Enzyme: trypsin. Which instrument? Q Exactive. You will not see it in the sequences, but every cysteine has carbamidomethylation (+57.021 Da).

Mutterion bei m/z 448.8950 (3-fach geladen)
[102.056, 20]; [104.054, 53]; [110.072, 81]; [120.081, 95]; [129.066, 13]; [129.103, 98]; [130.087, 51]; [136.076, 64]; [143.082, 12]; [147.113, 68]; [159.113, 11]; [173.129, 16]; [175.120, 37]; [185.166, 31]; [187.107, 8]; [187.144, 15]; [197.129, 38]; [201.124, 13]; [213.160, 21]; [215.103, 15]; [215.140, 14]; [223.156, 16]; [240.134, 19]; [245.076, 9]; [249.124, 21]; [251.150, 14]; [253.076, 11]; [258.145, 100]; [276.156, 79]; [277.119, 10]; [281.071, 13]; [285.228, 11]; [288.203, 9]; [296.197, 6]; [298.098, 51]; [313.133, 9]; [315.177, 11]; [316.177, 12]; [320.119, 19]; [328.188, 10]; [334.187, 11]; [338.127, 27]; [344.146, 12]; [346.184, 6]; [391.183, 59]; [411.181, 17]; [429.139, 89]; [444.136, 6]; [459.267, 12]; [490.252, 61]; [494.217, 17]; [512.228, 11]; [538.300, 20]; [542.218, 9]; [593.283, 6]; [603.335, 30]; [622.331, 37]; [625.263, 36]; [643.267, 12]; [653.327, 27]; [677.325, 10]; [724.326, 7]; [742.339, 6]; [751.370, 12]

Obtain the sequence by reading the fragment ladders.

The precursor, m/z 448.8950 with charge state 3+, has neutral mass 1343.663 Da.

y series (read from the C-terminus; start 19.018, water plus a proton):
y1 147.113: +128.095 = K
y2 276.156: +129.043 = E
y3 391.183: +115.027 = D
y4 490.252: +99.069 = V
y5 603.335: +113.083 = L/I
Gap between the last y ion and the whole peptide (MH+): 741.34 = a gap, not read here

b series, reading in from the N-terminus, initial value a proton (1.007):
b ion 429.139: +428.132 = a gap, not read here
b ion 542.218: +113.079 = L/I
b ion 643.267: +101.049 = T
b ion 742.339: +99.072 = V

The steps fix <428.132>LTVLVDEK, where a mass stands for residues that they leave open. Mass does not tell L from I, so L stands for either.

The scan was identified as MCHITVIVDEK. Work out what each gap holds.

- MC[+57.0215]H: calculated 428.130, observed 428.132
The peptide's calculated mass is 1343.658 Da.

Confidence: firm, 99%
Identified fragments:
ion	m/z
Imm-E	102.056
Imm-M	104.054
Imm-H	110.072
y1-H2O	129.103
y1-NH3	130.087
y1	147.113
int. TV-CO	173.129
int. VI-CO	185.166
int. VD-CO	187.107
int. IT-CO	187.144
int. IT-H2O	197.129
int. TV	201.124
int. VI	213.160
int. VD	215.103
int. IT	215.140
int. HI-CO	223.156
int. DE	245.076
int. HI	251.150
y2-H2O	258.145
y2	276.156
int. CH	298.098
b5-H2O^2	313.133
int. IVD	328.188
int. VDE	344.146
y3	391.183
int. CHI	411.181
b3	429.139
y4	490.252
int. CHIT	512.228
b4	542.218
y5	603.335
b5-H2O	625.263
b5	643.267
b6-H2O	724.326
b6	742.339